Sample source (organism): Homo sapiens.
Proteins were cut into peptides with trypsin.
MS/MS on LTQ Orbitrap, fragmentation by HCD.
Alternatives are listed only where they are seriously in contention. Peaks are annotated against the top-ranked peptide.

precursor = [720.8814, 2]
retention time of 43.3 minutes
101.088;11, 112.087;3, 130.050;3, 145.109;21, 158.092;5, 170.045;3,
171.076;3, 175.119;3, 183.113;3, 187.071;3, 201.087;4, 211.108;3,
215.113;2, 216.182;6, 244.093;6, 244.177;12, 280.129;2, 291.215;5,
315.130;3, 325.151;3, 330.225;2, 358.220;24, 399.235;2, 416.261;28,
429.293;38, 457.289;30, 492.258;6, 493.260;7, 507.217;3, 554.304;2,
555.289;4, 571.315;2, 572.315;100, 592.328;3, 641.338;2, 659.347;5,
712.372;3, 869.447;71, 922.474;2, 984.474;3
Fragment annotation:
| m/z | ion |
|---|---|
| 175.119 | y1 +R |
| 416.261 | y4 +ALG |
| 659.347 | y7 +GGE |
| 869.447 | y9 +E(-18.01)V |
| 984.474 | y10 +D |
| 244.177 | b1 +(+144.10)-V |
| 358.220 | b2 +N |
| 457.289 | b3 +V |
| 572.315 | b4 +D |
| 158.092 | y1-NH3 |
| 215.113 | y2-NH3 |
| 399.235 | y4-NH3 |
| 641.338 | y7-H2O |
| 554.304 | b4-H2O |
| 555.289 | b4-NH3 |
| 216.182 | a1 |
| 330.225 | a2 |
| 429.293 | a3 |
| 712.372 | precursor-NH3²⁺ |
| 183.113 | int(E(-18.01)V-CO) |
| 187.071 | int(GE) |
| 201.087 | int(EA) |
| 211.108 | int(E(-18.01)V) |
| 244.093 | int(GGE) |
| 315.130 | int(GGEA) |
| 325.151 | int(E(-18.01)VGG) |
| 112.087 | imm R-NH3 |
| 145.109 | tag ion |
Ranked matches: {"(+144.10)-VNVDE(-18.01)VGGEALGR": "75%", "(+144.10)-VNVDEVGGE(-18.01)ALGR": "10%"}
These differ only in where the modification sits.
From protein: Hemoglobin subunit beta (HBB, P68871)
Residues: 19-31
Measured neutral mass: 1439.748 Da